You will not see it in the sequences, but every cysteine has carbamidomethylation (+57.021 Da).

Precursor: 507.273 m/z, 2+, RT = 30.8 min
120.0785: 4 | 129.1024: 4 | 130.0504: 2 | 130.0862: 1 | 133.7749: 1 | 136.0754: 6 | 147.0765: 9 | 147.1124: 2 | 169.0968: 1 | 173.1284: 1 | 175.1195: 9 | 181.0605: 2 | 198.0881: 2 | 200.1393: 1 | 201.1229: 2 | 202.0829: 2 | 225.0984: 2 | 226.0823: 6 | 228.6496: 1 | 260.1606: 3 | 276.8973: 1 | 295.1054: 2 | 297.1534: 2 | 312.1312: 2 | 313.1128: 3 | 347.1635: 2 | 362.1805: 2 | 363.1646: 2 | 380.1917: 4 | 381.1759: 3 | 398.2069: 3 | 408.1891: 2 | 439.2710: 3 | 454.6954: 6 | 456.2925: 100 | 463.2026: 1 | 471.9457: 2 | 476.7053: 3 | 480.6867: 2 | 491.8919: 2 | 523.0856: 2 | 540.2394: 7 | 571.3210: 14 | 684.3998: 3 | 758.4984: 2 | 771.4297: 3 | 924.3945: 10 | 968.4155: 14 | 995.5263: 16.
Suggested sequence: QNSIDPALR
Posterior probability: 99%
Not ruled out: -
Backbone bonds with an ion: 5 of 8
Species: Plasmodium falciparum
Residues whose order the peaks leave open: Q1-N2, P6-L8
Identified fragments: 175.12 -> y1+, 456.29 -> y4+, 228.65 -> y4++, 571.32 -> y5+, 684.40 -> y6+, 771.43 -> y7+, 439.27 -> y4-NH3+, 225.10 -> b2-H2O+, 226.08 -> b2-NH3+, 312.13 -> b3-H2O+, 313.11 -> b3-NH3+, 540.24 -> b5-H2O+, 169.10 -> internal PA, 173.13 -> internal SI-CO, 201.12 -> internal SI, 202.08 -> internal NS

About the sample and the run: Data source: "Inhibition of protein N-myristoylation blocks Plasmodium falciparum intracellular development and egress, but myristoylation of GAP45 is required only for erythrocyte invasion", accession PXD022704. Derived from Plasmodium falciparum 3D7. The study tests how inhibiting N-myristoyltransferase with IMP-1002 during schizogony affects protein myristoylation in synchronized blood-stage Plasmodium falciparum. Parasites were metabolically labelled with the myristic acid analogue YnMyr for 11 hours (34 to 45 hours post-invasion) in the presence of IMP-1002 or DMSO. Labelled proteins were click-tagged, enriched on neutravidin and quantified label-free, with 3 biological replicates each injected 3 times. Experimental condition: strain: 3D7; material: schizont-stage parasites (saponin-lysed infected erythrocytes); treatment: vehicle (DMSO); time: 11 hours labelling, 34 to 45 hours post-invasion; medium: RPMI 1640 with Albumax II; extract: YnMyr-labelled proteins, neutravidin enriched. Cleavage enzyme: trypsin. Acquired on Q Exactive.